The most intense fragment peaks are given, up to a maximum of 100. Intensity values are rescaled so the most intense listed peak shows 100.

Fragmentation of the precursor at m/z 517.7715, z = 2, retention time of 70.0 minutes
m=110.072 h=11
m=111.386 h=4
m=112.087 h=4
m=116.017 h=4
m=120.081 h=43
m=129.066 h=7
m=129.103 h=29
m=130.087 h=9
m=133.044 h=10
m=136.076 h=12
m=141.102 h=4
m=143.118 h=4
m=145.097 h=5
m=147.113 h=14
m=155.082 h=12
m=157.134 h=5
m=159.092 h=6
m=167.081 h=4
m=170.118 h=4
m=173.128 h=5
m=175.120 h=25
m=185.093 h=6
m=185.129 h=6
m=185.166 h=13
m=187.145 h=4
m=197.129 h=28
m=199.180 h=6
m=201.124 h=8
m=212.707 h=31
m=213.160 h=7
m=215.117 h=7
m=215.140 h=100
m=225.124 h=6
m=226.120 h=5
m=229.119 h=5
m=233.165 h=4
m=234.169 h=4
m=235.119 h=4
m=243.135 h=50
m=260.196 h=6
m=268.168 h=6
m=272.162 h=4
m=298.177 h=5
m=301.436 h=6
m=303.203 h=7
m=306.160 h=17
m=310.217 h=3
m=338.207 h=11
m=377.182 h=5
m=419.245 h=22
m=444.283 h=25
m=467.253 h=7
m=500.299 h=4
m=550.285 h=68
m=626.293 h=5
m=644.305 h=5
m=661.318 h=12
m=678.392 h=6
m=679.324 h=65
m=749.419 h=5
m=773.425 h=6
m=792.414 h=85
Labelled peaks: a2 = 215.140; y6 = 792.414; y4 = 550.285; y5 = 679.324; b2 = 243.135; y1 = 175.120; y3 = 419.245; y2 = 306.160; y5-H2O = 661.318; b3-H2O = 338.207; b4-H2O = 467.253; b2-H2O = 225.124; Imm-R-NH3 = 112.087
Match: EILEMIMR, probability 99%
Modifications: none; Chemical formula: C44H79N11O13S2; Monoisotopic mass: 1033.5300 Da; Mass error: -1.5 ppm; Bonds covered: 6 of 7; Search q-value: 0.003; Protein: Keratin 18a, tandem duplicate 2 (krt18a.2, F1R5D5); Residues: 152-159; Protein's organism: Danio rerio; Neutral mass: 1033.528 Da; Stretches of unproven order: E1-I2

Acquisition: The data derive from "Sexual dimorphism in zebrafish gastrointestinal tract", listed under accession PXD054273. Derived from Danio rerio. Conditions of this sample: material: gastrointestinal tract. Protein digestion was performed with trypsin. Setup: Q Exactive HF, HCD.